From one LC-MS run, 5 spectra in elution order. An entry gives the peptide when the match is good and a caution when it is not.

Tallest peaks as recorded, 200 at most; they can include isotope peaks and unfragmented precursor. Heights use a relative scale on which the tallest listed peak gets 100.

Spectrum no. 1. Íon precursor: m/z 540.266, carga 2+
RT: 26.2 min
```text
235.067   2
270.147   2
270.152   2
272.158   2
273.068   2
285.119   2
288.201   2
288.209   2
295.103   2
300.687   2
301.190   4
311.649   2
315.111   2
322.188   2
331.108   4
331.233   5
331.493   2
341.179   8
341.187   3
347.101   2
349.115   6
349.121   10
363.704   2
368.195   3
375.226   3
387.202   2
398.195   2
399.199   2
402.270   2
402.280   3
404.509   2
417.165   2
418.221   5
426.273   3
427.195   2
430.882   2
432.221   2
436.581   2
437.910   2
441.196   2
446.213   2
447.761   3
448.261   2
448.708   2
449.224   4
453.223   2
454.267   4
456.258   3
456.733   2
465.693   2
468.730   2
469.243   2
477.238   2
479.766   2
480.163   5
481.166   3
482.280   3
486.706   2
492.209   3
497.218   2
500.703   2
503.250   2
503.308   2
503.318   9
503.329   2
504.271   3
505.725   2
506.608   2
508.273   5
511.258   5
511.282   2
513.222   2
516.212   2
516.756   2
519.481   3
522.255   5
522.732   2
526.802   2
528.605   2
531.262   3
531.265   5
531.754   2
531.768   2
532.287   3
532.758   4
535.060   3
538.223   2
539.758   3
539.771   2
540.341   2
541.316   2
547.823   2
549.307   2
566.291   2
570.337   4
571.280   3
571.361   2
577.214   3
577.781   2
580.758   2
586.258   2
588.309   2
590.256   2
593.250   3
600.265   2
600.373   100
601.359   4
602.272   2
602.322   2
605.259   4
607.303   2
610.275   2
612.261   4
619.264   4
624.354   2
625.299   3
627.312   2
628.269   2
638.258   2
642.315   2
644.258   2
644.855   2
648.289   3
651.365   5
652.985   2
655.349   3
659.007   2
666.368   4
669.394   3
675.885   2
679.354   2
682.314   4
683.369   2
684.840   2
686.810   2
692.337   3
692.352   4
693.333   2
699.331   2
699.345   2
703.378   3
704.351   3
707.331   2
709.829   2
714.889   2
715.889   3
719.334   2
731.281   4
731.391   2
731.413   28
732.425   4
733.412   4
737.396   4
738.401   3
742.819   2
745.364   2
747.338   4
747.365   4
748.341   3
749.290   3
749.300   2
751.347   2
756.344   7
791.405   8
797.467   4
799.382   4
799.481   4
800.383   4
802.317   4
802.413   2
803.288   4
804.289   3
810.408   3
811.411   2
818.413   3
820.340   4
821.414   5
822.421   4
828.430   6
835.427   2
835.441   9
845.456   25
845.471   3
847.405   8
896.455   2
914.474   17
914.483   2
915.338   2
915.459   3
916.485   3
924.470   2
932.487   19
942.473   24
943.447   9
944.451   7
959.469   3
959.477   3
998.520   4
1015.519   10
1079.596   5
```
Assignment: M(ox)SNMPTAAIK
Confidence in the match: 0.99
Next best: none
Bonds covered: 8 of 9 | Observed mass: 1078.517 Da
Assignments: 600.37 is y6 | 731.41 is y7 | 845.46 is y8 | 932.49 is y9 | 914.47 is y9-H2O | 503.32 is y5 | 341.18 is internal PTAA | 349.12 is b3 | 828.43 is y8-NH3 | 480.16 is b4 | 331.23 is y3 | 454.27 is internal PTAAI | 331.11 is b3-H2O | 820.34 is b8 | 731.28 is b7-H2O | 802.32 is b8-H2O | 481.17 is b4+i | 531.26 is prec-H2O²⁺ | 749.29 is b7 | 915.46 is y9-NH3 | 577.21 is b5 | 285.12 is b3-CH4SO | 270.15 is internal PTA | 531.77 is prec-H2O²⁺+i | 531.75 is prec-NH3²⁺ | 402.27 is y4 | 300.69 is y6²⁺

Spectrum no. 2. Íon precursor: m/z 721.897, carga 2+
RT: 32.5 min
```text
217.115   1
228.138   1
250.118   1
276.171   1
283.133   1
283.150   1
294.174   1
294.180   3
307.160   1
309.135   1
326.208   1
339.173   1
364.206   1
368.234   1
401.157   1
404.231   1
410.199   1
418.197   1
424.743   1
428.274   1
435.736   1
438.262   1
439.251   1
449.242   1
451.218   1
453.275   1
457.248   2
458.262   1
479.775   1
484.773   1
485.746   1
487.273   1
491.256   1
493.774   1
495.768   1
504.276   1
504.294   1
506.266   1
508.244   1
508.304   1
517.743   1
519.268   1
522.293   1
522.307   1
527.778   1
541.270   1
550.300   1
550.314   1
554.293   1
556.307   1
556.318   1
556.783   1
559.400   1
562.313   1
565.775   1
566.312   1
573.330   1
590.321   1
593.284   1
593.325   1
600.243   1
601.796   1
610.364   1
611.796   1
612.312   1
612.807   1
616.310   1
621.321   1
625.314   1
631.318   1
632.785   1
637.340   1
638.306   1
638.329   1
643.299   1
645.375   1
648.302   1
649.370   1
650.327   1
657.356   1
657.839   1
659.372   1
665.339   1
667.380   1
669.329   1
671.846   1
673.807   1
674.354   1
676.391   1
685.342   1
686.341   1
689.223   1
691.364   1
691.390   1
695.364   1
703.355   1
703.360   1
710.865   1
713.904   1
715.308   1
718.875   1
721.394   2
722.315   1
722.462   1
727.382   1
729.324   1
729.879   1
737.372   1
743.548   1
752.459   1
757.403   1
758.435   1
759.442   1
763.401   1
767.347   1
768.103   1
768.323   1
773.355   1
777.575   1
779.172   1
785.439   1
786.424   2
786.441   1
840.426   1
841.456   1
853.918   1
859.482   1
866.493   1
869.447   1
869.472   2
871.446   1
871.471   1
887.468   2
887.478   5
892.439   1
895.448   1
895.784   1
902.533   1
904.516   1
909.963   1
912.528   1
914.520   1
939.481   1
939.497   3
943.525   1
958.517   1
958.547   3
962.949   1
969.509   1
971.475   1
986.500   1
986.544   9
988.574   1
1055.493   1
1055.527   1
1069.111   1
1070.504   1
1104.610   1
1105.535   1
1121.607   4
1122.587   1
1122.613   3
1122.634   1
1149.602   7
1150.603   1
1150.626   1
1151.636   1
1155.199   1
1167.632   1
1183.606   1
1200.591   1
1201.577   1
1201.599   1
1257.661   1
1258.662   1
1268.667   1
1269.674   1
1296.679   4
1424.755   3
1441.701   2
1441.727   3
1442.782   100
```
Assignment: AIYRPGQTVYFK
Confidence in the match: 0.99
Next best: none
Bonds covered: 6 of 11 | Observed mass: 1441.779 Da
Assignments: 1442.78 is prec | 986.54 is b9 | 1149.60 is b10 | 887.48 is b8 | 1121.61 is a10 | 1296.68 is b11 | 958.55 is a9 | 939.50 is y8 | 294.18 is y2 | 1122.61 is a10+i | 786.42 is b7 | 869.47 is b8-H2O | 457.25 is y3 | 504.29 is b4 | 1150.60 is b10+i | 758.44 is a7 | 859.48 is a8 | 484.77 is b9-H2O²⁺ | 621.32 is y10-NH3²⁺ | 657.36 is y5 | 759.44 is a7+i | 556.32 is y4 | 566.31 is b10-H2O²⁺ | 435.74 is b8-NH3²⁺ | 276.17 is y2-H2O | 493.77 is b9²⁺ | 487.27 is b4-NH3 | 969.51 is b9-NH3

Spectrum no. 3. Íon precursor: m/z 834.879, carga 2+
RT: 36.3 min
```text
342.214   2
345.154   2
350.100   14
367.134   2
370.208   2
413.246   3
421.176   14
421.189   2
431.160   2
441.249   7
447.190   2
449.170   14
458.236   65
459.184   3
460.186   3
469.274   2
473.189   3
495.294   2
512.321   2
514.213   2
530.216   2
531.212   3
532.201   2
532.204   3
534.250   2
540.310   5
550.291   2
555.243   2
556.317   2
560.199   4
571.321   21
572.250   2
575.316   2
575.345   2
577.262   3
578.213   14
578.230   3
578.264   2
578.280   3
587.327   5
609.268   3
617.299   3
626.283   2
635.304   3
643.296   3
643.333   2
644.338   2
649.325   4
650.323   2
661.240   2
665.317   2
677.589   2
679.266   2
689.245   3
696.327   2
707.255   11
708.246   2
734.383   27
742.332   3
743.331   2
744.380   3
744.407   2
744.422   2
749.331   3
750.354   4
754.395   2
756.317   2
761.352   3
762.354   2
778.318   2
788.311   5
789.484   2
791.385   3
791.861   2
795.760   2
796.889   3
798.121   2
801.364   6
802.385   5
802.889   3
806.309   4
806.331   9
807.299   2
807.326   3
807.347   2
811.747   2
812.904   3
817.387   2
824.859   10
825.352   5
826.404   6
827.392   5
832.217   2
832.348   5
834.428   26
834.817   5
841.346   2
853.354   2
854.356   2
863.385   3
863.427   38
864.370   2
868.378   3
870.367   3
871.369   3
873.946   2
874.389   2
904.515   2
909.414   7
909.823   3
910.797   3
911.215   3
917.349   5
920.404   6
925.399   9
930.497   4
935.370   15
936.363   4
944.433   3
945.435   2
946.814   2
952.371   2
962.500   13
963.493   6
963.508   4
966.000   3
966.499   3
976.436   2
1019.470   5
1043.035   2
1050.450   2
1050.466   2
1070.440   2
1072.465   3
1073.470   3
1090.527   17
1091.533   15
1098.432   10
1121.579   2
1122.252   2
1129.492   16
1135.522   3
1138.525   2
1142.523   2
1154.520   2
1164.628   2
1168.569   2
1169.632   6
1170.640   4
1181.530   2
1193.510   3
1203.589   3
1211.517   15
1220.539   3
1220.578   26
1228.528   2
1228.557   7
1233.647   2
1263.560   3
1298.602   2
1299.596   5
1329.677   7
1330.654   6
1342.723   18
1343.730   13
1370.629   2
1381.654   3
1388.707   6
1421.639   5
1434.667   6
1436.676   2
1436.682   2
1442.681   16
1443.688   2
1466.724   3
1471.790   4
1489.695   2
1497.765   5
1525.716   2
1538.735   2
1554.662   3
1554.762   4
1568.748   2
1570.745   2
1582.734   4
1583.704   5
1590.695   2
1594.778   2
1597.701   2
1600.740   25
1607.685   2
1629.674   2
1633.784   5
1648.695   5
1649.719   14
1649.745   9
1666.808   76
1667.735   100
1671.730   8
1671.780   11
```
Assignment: SM(ox)DVEEVEYLPEGR
Confidence in the match: 0.99
Next best: none
Bonds covered: 9 of 13 | Observed mass: 1667.743 Da
Assignments: 458.24 is y4 | 863.43 is y7 | 734.38 is y6 | 1220.58 is y10 | 571.32 is y5 | 935.37 is b8 | 1211.52 is b10 | 350.10 is b3 | 449.17 is b4 | 421.18 is a4 | 578.21 is b5 | 962.50 is y8 | 707.26 is b6 | 1098.43 is b9 | 806.33 is b7 | 1434.67 is y12 | 788.31 is b7-H2O | 917.35 is b8-H2O | 963.51 is y8+i | 560.20 is b5-H2O | 689.25 is b6-H2O | 1193.51 is b10-H2O | 871.37 is b8-CH4SO | 473.19 is internal DVEE | 514.21 is b5-CH4SO | 1070.44 is a9 | 431.16 is b4-H2O

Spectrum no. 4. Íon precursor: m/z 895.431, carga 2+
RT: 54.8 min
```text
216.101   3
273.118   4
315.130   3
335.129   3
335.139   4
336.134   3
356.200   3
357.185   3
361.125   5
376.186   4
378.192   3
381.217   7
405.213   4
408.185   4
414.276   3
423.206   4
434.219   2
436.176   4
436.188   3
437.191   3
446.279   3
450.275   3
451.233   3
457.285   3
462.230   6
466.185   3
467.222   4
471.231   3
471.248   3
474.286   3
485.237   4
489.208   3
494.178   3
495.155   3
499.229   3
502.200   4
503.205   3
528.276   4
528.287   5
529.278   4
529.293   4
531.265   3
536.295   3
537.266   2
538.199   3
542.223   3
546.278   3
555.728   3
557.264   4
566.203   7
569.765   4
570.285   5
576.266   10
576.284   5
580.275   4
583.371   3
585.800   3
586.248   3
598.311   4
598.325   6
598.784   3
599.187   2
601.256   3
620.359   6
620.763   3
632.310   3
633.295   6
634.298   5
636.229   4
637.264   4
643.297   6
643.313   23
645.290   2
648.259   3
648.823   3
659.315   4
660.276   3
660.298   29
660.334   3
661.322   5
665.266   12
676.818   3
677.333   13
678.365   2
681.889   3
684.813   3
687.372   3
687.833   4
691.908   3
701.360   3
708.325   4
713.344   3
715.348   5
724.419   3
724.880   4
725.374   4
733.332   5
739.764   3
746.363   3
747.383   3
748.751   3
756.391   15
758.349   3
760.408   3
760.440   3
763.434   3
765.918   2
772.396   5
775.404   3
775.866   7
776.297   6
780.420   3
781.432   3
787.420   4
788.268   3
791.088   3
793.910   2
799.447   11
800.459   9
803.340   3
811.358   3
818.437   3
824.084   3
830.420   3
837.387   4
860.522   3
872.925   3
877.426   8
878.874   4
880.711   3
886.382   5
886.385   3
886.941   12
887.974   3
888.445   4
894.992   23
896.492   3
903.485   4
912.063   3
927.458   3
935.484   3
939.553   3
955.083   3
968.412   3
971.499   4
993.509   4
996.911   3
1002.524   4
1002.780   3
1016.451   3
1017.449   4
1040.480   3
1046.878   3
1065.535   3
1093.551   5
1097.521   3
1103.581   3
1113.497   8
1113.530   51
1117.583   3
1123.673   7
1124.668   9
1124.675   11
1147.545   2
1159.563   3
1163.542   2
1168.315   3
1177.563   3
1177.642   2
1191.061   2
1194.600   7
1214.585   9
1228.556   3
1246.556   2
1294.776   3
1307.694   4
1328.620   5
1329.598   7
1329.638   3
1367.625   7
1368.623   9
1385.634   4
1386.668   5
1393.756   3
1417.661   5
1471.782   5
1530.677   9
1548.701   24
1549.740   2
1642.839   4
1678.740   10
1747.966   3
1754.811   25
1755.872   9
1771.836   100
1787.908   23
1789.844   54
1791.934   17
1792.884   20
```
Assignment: QIYGNTPEMIDFFSK
Confidence in the match: 0.99
Next best: none
Bonds covered: 9 of 14 | Observed mass: 1788.847 Da
Assignments: 1789.84 is prec | 1113.53 is y9 | 660.30 is b6-NH3 | 1548.70 is y13 | 643.31 is y5 | 756.39 is y6 | 677.33 is b6 | 1530.68 is y13-H2O | 1368.62 is y12-NH3 | 1214.59 is y10 | 1367.63 is y12-H2O | 381.22 is y3 | 462.23 is b4 | 1328.62 is y11 | 576.28 is b5 | 886.38 is b8-NH3 | 528.29 is y4 | 376.19 is internal IDF | 405.21 is b3 | 557.26 is y9²⁺ | 1017.45 is b9-NH3 | 1385.63 is y12 | 273.12 is internal GNT | 659.32 is b6-H2O | 1016.45 is b9-H2O | 684.81 is y12-NH3²⁺ | 598.78 is y10-H2O²⁺ | 471.23 is internal PEMI | 1147.55 is b10

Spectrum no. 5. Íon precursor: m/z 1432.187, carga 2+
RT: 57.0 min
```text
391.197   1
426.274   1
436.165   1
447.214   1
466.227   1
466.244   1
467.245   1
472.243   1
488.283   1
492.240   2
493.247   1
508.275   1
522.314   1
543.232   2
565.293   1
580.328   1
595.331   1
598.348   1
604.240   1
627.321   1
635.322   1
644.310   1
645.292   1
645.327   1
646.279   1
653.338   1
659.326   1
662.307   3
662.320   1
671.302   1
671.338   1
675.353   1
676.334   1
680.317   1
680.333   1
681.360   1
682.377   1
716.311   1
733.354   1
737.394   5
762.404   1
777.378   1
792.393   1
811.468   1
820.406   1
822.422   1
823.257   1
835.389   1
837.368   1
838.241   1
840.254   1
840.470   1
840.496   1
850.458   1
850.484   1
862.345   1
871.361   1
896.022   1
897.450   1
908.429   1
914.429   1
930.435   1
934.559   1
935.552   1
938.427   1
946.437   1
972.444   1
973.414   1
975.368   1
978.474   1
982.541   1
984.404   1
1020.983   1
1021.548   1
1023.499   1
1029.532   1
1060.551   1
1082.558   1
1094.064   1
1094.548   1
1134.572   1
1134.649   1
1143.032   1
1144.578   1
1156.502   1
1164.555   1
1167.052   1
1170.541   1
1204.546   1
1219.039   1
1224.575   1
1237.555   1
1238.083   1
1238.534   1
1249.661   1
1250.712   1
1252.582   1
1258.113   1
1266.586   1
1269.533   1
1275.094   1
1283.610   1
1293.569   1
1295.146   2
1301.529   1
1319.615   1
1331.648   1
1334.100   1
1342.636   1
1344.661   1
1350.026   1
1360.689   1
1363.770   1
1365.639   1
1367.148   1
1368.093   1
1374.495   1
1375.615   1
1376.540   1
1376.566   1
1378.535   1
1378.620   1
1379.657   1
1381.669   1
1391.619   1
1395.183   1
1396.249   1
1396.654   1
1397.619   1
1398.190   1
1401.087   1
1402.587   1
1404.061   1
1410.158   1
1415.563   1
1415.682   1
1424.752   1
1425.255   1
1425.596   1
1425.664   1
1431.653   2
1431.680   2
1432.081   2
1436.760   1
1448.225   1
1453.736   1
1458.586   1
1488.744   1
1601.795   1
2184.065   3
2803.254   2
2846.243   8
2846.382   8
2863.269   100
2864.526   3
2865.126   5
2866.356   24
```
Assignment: NYITSTPGGSTYVSDADLGNIGTIFSGR
Confidence in the match: 0.60
Next best: none
Observed mass: 2862.359 Da
Assignments: 737.39 is y7 | 2184.07 is y22 | 492.24 is b4 | 466.24 is y4 | 662.32 is b6-H2O | 1021.55 is y10 | 850.48 is y8 | 978.47 is y19-NH3²⁺ | 1134.65 is y11 | 493.25 is b4+i | 1249.66 is y12 | 1224.58 is b12-H2O | 680.32 is b6 | 777.38 is b7 | 391.20 is b3 | 467.25 is y4+i

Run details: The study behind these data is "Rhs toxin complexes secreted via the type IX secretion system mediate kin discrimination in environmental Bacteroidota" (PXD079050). The origin of the sample is Chryseobacterium nematophagum. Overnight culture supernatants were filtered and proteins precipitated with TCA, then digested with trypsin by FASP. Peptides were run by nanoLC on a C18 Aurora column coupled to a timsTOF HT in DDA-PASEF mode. Sample conditions: material: culture supernatant (secreted proteins); time: overnight culture; extract: TCA precipitation. Peptides were produced with trypsin as the protease. Acquisition was done on timsTOF HT.